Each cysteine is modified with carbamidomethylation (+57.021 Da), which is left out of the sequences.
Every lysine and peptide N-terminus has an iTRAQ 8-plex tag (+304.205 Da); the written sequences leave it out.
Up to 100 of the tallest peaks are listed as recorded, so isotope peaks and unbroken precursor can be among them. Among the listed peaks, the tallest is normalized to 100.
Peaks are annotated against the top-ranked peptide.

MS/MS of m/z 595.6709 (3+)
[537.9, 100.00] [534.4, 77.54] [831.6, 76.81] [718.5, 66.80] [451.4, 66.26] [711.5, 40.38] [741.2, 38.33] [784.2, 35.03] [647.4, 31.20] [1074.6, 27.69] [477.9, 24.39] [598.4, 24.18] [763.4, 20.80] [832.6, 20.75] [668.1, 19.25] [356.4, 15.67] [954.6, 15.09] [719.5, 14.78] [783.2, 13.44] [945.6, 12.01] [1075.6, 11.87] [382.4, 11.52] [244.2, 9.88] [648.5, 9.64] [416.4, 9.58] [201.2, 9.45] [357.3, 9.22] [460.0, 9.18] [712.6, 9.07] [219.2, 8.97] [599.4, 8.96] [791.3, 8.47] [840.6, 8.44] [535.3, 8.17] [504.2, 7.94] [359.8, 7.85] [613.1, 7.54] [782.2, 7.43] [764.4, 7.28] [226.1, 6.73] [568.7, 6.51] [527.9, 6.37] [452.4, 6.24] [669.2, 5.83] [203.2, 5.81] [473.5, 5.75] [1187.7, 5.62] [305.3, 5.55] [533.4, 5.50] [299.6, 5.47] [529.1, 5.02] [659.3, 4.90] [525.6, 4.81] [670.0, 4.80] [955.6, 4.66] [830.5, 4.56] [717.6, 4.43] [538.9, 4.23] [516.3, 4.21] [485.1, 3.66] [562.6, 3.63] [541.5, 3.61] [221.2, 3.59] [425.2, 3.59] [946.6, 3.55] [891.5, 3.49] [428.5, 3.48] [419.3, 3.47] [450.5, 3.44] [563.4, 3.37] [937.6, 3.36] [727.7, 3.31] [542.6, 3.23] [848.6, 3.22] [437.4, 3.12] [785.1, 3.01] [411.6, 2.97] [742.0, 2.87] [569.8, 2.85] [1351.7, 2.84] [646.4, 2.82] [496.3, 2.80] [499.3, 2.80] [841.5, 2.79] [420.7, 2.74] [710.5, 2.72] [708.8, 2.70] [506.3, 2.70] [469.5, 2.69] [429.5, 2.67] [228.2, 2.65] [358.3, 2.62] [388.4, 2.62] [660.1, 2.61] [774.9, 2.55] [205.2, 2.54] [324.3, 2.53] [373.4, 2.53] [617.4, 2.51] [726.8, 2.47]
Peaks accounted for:
m/z 451.4: y1 +K
m/z 598.4: y2 +M(ox)
m/z 711.5: y3 +L
m/z 356.4: y3++
m/z 840.6: y4 +E
m/z 954.6: y5 +N
m/z 477.9: y5++
m/z 419.3: b1 +N
m/z 647.4: b3 +DI
m/z 718.5: b4 +A
m/z 831.6: b5 +I
m/z 416.4: b5++
m/z 945.6: b6 +N
m/z 473.5: b6++
m/z 1074.6: b7 +E
m/z 537.9: b7++
m/z 1187.7: b8 +L
m/z 668.1: b9++ +M(ox)
m/z 516.3: b2-H2O
m/z 534.4: b2 or y6++
m/z 452.4: y1 isotope
m/z 599.4: y2 isotope
m/z 648.5: b3 isotope
m/z 712.6: y3 isotope
m/z 719.5: b4 isotope
m/z 832.6: b5 isotope
m/z 841.5: y4 isotope
m/z 946.6: b6 isotope
m/z 955.6: y5 isotope
m/z 1075.6: b7 isotope
Possible sequences:
* NDIAINELM(ox)K: secure
Modifications: oxidation on M9 | Theoretical neutral mass: 1783.9963 Da | Matched intensity: 64% | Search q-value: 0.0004 | Source protein: Proteasome 26S subunit, non-ATPase 7 (Psmd7, D4AEH3) | Location: 104-113

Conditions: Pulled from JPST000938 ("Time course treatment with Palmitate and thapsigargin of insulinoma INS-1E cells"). The biological material was derived from Rattus rattus. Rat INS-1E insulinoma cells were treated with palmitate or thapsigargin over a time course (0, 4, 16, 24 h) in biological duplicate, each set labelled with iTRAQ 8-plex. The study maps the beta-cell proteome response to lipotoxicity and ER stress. Recorded for this sample: material: INS-1E insulinoma cells; strain: INS-1E. The enzyme used for digestion was trypsin. Fragmentation: CID; instrument: LTQ Orbitrap Velos. Expect fragment mass errors of up to 0.5 m/z.